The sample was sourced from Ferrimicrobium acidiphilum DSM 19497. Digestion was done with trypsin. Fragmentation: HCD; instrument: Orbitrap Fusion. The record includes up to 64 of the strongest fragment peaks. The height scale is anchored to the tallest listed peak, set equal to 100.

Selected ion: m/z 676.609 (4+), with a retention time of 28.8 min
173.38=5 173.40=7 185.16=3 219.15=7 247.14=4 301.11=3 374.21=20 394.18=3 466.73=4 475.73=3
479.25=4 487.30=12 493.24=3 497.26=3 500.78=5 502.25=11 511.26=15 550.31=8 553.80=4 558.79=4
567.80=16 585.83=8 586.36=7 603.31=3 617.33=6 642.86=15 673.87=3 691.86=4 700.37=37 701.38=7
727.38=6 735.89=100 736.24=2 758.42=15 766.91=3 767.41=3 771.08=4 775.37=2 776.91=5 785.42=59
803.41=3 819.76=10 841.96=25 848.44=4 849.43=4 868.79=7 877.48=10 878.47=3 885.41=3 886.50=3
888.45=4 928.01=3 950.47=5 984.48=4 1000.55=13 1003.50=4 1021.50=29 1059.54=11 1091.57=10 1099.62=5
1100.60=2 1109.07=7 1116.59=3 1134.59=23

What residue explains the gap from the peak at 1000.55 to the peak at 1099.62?
Between the peaks lies a gap of 99.07, matching valine (V), for which the residue mass is 99.07.

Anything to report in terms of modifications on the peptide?
Yes, it has oxidation on M3 and deamidation on N13.

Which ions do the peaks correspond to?
* 735.89 = y15++
* 785.42 = y16++
* 700.37 = y14++
* 1021.50 = b9
* 841.96 = y17++
* 1134.59 = b10
* 374.21 = y4
* 567.80 = b10++
* 642.86 = y13++
* 758.42 = y8
* 511.26 = b9++
* 1000.55 = y10
* 487.30 = y5
* 502.25 = b9-H2O++
* 1059.54 = b20++
* 819.76 = y24+++
* 877.48 = y18++
* 1091.57 = y22++
* 585.83 = y12++
* 550.31 = y11++
* 219.15 = a2
* 1109.07 = b21++
* 868.79 = y25+++
* 617.33 = b11++
* 727.38 = y15-NH3++
* 776.91 = y16-NH3++
* 1099.62 = y11
* 950.47 = b8
* 500.78 = y10++
* 558.79 = b10-H2O++
* 466.73 = b8-H2O++
* 1003.50 = b9-H2O
* 247.14 = b2
* 691.86 = y14-NH3++
* 928.01 = y19++
* 1116.59 = b10-H2O
* 301.11 = AN[Deamidated]N internal
* 394.18 = b3
* 475.73 = b8++

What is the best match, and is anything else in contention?
VFM[Oxidation]KPETTALVAN[Deamidated]NAVNKGDVLGAAR (prob. 0.90); else VFM[Oxidation]KPETTALVANN[Deamidated]AVNKGDVLGAAR (prob. 0.05)
The doubt is over which residue is modified.

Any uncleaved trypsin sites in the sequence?
The missed-cleavage count is 1, with no cut after K18.

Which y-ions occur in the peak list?
y4, y5, y8, y10, y11, y12, y13, y14, y15, y16, y17, y18, y19, y22, y24 and y25.

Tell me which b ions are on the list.
b2, b3, b8, b9, b10, b11, b20 and b21.